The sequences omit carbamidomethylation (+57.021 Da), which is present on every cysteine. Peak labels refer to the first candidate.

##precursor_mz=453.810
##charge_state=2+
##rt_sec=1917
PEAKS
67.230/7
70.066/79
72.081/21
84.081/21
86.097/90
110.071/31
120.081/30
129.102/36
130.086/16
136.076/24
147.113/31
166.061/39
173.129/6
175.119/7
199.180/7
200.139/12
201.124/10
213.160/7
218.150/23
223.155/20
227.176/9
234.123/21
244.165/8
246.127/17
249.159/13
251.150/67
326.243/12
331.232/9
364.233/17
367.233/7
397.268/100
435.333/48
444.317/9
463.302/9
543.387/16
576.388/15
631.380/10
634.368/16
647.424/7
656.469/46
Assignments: 397.268 (y7++), 86.097 (L/I immonium), 251.150 (b2+), 656.469 (y6+), 129.102 (y1-H2O+), 110.071 (H immonium), 147.113 (y1+), 218.150 (y2+), 84.081 (K-NH3 immonium), 72.081 (V immonium), 223.155 (a2+), 364.233 (b3+), 130.086 (y1-NH3+), 543.387 (y5+), 576.388 (b5+), 200.139 (y2-H2O+), 326.243 (internal LVL), 201.124 (y2-NH3+), 227.176 (internal LL), 444.317 (y4+), 331.232 (y3+), 463.302 (b4+), 213.160 (internal LV), 199.180 (internal LL-CO)
Suggested sequence: IHLVLLAK
Est. probability: 0.99
Alternatives: nothing close
Modified residues: none; Molecular formula: C44H79N11O9; Calculated mass: 905.6062 Da; Explained intensity: 65%; Cleavages seen: 7 of 7; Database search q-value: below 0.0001; From protein: Uncharacterized protein (NEZAVI_LOCUS1616, A0A9P0E5B2); Position in protein: 34-41; Taxon: Nezara viridula

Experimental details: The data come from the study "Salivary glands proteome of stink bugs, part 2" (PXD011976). Sample: Nezara viridula. Salivary glands from four mature females dissected, crushed and sonicated in extraction buffer; reduced, alkylated, cleaned up with a 2D Clean-Up Kit, digested in solution with trypsin; LC-MS/MS on Q Exactive Plus, positive ion mode. The sample: material: salivary glands; sex and stage: mature female; extract: soluble protein extract, trypsin digest. Proteolysis was carried out with trypsin. For these measurements the instrument was Q Exactive Plus.